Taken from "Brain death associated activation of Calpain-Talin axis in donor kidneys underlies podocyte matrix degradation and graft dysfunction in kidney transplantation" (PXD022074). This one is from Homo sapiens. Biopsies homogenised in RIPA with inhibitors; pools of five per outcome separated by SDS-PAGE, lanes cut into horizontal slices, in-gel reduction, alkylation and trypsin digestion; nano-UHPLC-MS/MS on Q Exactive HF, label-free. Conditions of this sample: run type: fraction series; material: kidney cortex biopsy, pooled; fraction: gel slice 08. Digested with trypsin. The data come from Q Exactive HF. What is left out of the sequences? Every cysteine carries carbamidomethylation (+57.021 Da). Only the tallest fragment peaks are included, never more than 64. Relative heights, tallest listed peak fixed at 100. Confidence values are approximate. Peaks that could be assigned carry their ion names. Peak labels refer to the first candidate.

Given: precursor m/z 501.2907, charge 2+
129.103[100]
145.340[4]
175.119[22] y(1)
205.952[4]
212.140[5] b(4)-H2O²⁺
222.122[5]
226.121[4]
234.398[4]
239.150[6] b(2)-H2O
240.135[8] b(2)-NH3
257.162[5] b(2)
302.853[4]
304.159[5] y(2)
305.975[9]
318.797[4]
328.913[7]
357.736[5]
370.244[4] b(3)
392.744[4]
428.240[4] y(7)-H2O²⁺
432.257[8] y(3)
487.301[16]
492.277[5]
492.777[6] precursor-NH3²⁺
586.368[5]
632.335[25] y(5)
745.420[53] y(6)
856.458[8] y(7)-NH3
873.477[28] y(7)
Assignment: KQLAEKER
Probability correct: 0.99
Alternatives: nothing close
Molecular formula: C42H76N14O14; Theoretical neutral mass: 1000.5665 Da; Protein's organism: Homo sapiens; Residues whose order the peaks leave open: A4-E5